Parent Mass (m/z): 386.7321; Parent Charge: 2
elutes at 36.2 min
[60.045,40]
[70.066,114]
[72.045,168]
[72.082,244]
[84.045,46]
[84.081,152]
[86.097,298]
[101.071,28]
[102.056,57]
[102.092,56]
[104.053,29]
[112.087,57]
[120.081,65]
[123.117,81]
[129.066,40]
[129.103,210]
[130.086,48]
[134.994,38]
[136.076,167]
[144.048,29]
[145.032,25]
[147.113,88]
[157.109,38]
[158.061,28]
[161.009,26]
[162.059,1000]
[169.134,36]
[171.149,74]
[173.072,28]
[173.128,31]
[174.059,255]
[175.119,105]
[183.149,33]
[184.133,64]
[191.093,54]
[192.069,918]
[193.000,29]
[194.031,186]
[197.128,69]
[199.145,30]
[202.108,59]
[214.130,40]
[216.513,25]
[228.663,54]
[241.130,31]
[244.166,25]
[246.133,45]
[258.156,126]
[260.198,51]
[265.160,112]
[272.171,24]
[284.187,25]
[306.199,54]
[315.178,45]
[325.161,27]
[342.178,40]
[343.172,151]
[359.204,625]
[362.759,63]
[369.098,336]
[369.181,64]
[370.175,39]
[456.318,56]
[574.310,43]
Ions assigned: 72.082 imm. V; 84.081 imm. K-NH3; 86.097 imm. L/I; 101.071 a2; 129.066 b2; 129.103 y1-H2O; 130.086 y1-NH3; 147.113 y1
Peptide call: AGDLGIVK 75%

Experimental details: The digesting enzyme was trypsin. Instrument: Q Exactive HF-X, HCD.